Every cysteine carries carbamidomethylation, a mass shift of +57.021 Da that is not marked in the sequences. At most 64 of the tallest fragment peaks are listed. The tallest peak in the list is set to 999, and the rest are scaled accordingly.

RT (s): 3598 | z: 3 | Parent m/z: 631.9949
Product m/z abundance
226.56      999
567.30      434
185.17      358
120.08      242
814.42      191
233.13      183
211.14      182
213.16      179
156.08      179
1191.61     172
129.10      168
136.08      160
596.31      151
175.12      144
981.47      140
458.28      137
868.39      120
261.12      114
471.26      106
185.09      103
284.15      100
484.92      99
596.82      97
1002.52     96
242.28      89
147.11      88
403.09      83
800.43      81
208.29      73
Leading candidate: VIETPYPLIDADPHASR (confidence 90%)
Modified residues: none; Theoretical neutral mass: 1892.9632 Da; Share of listed intensity explained: 41%; Bond coverage: 7 of 16; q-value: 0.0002; Neutral mass: 1892.963 Da
Peak assignments:
  136.08 imm(Y)
  175.12 y1
  185.17 a2
  213.16 b2
  284.15 y5²⁺
  471.26 internal PYPL
  567.30 y5
  596.31 y11²⁺
  800.43 b7
  868.39 y8
  981.47 y9
  1191.61 y11

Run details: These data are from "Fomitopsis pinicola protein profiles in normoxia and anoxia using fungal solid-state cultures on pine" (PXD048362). Species sampled: Fomitopsis pinicola. Digest: trypsin. Instrument = Orbitrap Exploris 480.